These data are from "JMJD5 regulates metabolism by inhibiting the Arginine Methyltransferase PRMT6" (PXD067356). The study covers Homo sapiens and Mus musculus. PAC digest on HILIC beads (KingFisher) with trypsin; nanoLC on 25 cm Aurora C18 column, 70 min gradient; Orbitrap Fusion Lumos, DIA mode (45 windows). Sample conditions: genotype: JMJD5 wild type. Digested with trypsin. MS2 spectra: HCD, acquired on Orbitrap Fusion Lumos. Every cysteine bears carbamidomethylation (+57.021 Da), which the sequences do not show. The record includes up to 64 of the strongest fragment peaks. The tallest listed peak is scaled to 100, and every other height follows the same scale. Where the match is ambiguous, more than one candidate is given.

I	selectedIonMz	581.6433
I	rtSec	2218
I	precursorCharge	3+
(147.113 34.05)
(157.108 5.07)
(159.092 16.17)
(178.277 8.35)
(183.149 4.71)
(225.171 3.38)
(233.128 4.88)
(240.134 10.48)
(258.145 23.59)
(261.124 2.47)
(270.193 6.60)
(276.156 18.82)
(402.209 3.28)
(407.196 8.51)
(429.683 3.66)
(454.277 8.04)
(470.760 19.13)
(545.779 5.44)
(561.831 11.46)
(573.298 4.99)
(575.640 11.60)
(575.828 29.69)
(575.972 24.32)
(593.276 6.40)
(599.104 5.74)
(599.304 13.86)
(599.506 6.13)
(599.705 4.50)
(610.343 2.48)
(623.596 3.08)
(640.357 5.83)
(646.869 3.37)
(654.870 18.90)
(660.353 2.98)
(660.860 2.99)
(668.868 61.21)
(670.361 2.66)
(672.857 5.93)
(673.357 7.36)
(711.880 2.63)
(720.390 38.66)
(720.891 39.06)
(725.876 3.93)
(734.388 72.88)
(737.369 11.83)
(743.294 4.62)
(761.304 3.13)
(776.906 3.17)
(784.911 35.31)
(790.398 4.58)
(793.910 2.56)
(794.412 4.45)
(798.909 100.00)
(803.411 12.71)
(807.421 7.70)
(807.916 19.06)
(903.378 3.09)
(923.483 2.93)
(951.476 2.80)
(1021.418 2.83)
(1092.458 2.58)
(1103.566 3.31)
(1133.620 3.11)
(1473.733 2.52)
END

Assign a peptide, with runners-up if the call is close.
RIPSWSGRPIWMEK
Match probability: 0.99

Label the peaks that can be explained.
147.113 [y1], 276.156 [y2], 407.196 [y3], 593.276 [y4], 803.411 [y6], 402.209 [y6++], 1103.566 [y9], 1473.733 [y12], 737.369 [y12++], 793.910 [y13++], 270.193 [b2], 454.277 [b4], 640.357 [b5], 470.760 [b8++], 575.828 [b10++], 668.868 [b11++], 734.388 [b12++], 798.909 [b13++], 258.145 [y2-H2O], 784.911 [y13-H2O++], 923.483 [b8-NH3], 1133.620 [b10-NH3], 660.353 [b11-NH3++], 725.876 [b12-NH3++], 790.398 [b13-NH3++], 575.640 [p-H2O+++], 575.972 [p-NH3+++], 159.092 [W immonium], 660.860 [b11-NH3++ isotope], 794.412 [y13++ isotope]

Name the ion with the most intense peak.
m/z 798.909 corresponds to b13++, i.e. the first 13 residues (RIPSWSGRPIWME), charge 2+.

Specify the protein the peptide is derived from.
Serine/threonine-protein kinase D3 (PRKD3, O94806, Homo sapiens), residues 249 to 262 (shared; other genes: 1).

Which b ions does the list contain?
b2, b4, b5, b8, b10, b11, b12 and b13.

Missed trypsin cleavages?
1 missed: after R1.